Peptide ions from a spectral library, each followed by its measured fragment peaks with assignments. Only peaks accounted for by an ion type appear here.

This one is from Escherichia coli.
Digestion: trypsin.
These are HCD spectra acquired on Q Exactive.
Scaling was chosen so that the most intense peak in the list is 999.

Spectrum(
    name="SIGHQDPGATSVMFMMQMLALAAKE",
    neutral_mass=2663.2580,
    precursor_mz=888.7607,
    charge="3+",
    data={185.128: (200, "LA internal"), 200.139: (533, "AK internal"), 251.121: (408, "MF-CO internal"), 256.165: (290, "ALA internal"), 259.129: (175, "y2-NH3"), 260.106: (381, "MQ internal"), 276.155: (999, "y2"), 279.116: (405, "MF internal"), 316.167: (217, "MLA internal"), 327.166: (149, "PGAT internal"), 347.192: (572, "y3"), 391.147: (319, "MMQ internal"), 410.155: (184, "MFM internal"), 418.230: (692, "y4"), 432.202: (384, "b9²⁺"), 438.172: (273, "GHQD internal"), 473.722: (229, "b10-H2O²⁺"), 482.726: (170, "b10²⁺"), 517.239: (696, "b11-H2O²⁺"), 523.263: (244, "b5"), 526.242: (210, "b11²⁺"), 531.313: (498, "y5"), 566.772: (539, "b12-H2O²⁺"), 575.777: (213, "b12²⁺"), 602.349: (452, "y6"), 632.287: (166, "b13-H2O²⁺"), 638.288: (872, "b6"), 641.297: (350, "b13²⁺"), 706.315: (180, "b14-NH3²⁺"), 714.831: (190, "b14²⁺"), 715.437: (285, "y7"), 780.348: (176, "b15²⁺"), 792.362: (310, "b8"), 863.400: (429, "b9"), 964.445: (153, "b10"), 974.537: (228, "y9"), 1033.468: (480, "b11-H2O"), 1051.482: (228, "b11"), 1105.573: (411, "y10"), 1132.535: (237, "b12-H2O"), 1150.551: (382, "b12"), 1236.612: (345, "y11"), 1281.589: (416, "b13"), 1383.676: (242, "y12"), 1428.655: (158, "b14")}
)
Match confidence: near certain

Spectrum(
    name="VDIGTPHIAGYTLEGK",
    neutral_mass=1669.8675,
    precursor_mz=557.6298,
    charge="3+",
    data={129.102: (815, "y1-H2O"), 130.086: (279, "y1-NH3"), 136.076: (999, "immonium Y"), 147.113: (321, "y1"), 186.123: (159, "y2-H2O"), 187.107: (452, "a2"), 204.134: (523, "y2"), 215.102: (365, "b2"), 286.138: (100, "DIG internal"), 315.166: (281, "y3-H2O"), 333.177: (181, "y3"), 348.203: (120, "PHI internal"), 446.260: (143, "y4"), 544.790: (172, "y10²⁺"), 547.308: (146, "y5"), 593.316: (287, "y11²⁺"), 767.391: (169, "y7"), 838.430: (430, "y8"), 951.512: (314, "y9"), 1088.570: (110, "y10"), 1185.617: (115, "y11")}
)
Match confidence: near certain

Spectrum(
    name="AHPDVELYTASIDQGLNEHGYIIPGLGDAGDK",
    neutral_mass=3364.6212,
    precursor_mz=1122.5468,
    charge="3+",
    data={262.139: (27, "y2"), 312.155: (131, "PDV internal"), 319.161: (67, "y3"), 390.197: (196, "y4"), 421.181: (42, "b4"), 440.214: (71, "PGLGD internal"), 441.197: (199, "PDVE internal"), 505.224: (28, "y5"), 520.251: (49, "b5"), 554.282: (129, "PDVEL internal"), 562.247: (99, "y6"), 649.293: (64, "b6"), 675.327: (35, "y7"), 717.344: (52, "PDVELY internal"), 732.353: (59, "y8"), 762.378: (69, "b7"), 811.394: (70, "y9-H2O"), 829.404: (999, "y9"), 942.488: (145, "y10"), 1034.999: (27, "y20²⁺"), 1055.581: (50, "y11"), 1166.553: (31, "b11-H2O"), 1170.576: (28, "y23²⁺"), 1212.570: (27, "b22²⁺"), 1221.100: (40, "y24²⁺"), 1275.661: (84, "y13"), 1302.635: (42, "y25²⁺"), 1412.705: (63, "y14"), 1423.687: (30, "y27²⁺"), 1579.258: (91, "y30²⁺"), 2068.990: (36, "y20")}
)
Match confidence: near certain

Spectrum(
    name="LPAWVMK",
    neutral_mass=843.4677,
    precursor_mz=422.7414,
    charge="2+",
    data={70.065: (835, "immonium P"), 72.081: (113, "immonium V"), 84.081: (148, "immonium K-NH3"), 86.097: (999, "immonium L/I"), 104.053: (87, "immonium M"), 129.102: (197, "y1-H2O"), 130.086: (135, "y1-NH3"), 141.102: (183, "PA-CO internal"), 147.113: (220, "y1"), 159.091: (152, "immonium W"), 169.097: (134, "PA internal"), 183.149: (71, "a2"), 203.120: (12, "VM-CO internal"), 211.143: (31, "b2"), 230.129: (15, "AW-CO internal"), 231.115: (11, "VM internal"), 258.123: (130, "AW internal"), 258.157: (32, "WV-CO internal"), 260.142: (21, "y2-H2O"), 278.153: (208, "y2"), 286.155: (61, "WV internal"), 355.176: (248, "PAW internal"), 357.191: (76, "AWV internal"), 366.199: (306, "y6²⁺"), 377.221: (83, "y3"), 454.244: (141, "PAWV internal"), 563.299: (77, "y4"), 634.337: (125, "y5"), 731.384: (48, "y6")}
)
Match confidence: near certain